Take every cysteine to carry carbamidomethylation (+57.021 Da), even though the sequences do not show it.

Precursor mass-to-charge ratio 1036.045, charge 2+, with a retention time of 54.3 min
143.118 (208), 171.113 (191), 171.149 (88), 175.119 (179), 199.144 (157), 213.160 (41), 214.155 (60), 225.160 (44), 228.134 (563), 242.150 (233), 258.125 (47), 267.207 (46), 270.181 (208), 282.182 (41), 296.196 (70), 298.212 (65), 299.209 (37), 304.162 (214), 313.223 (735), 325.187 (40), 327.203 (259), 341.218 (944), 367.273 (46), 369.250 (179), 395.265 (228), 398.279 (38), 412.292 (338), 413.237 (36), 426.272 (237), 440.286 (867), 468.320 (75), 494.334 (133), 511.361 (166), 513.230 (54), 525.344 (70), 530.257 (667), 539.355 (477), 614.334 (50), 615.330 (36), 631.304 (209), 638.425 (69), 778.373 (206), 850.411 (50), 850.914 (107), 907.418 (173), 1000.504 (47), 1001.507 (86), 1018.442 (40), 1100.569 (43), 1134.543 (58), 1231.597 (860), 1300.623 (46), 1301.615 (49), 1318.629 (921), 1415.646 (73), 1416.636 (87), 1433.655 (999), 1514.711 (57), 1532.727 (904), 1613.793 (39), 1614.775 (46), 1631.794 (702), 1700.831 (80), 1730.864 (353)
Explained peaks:
y1 175.119
y2 304.162
y4 530.257
y5 631.304
y6 778.373
y7 907.418
y9 1134.543
y10 1231.597
y11 1318.629
y12 1433.655
y13 1532.727
y14 1631.794
y15 1730.864
b2 171.113
b3 228.134
b4 341.218
b5 440.286
b6 539.355
b7 638.425
y4-17 513.230
y8-17 1018.442
y11-18 1300.623
y12-18 1415.646
y12-17 1416.636
y13-18 1514.711
y14-18 1613.793
y14-17 1614.775
a2 143.118
a4 313.223
a5 412.292
a6 511.361
internal VV-28 171.149
internal VV 199.144
internal IV 213.160
internal AGI 242.150
internal GIV 270.181
internal VVV 298.212
internal PVQ 325.187
internal GIVV 369.250
internal VVVD 413.237
Potential peptides:
1) VAGIVVVDSPVQEFTPEER - 90%
Modifications: none | Molecular formula: C92H147N23O31 | Theoretical neutral mass: 2070.0633 Da | Share of listed intensity explained: 86% | Bond coverage: 15 of 18 | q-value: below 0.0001 | From protein: Epoxide hydrolase (FRAAL0502, Q0RTC4) | Position in protein: 130-148 | Organism: Frankia alni | Observed mass: 2070.075 Da | Order taken from the database: V1-A2, V11-Q12, P16-E17

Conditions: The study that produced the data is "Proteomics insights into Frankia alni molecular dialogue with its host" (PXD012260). The sample was obtained from Frankia alni ACN14a. Sample details: strain: ACN14a. Proteins were digested with trypsin. The instrument in this experiment was Q Exactive.